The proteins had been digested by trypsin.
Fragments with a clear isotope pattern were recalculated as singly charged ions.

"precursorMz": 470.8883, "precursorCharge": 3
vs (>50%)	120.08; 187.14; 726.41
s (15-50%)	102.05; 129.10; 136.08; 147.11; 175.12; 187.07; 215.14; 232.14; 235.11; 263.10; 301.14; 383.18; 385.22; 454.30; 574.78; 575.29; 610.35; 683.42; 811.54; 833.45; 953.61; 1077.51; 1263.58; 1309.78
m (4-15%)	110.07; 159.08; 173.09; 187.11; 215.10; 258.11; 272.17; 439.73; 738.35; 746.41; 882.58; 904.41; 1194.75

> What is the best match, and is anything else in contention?
FDADESSDQLKR [very strong]

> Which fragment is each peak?
102.05 is Imm-E, 120.08 is Imm-F, 175.12 is y1, 235.11 is a2, 263.10 is b2, 574.78 is y10++, 746.41 is y6, 833.45 is y7, 1077.51 is y9, 1263.58 is y11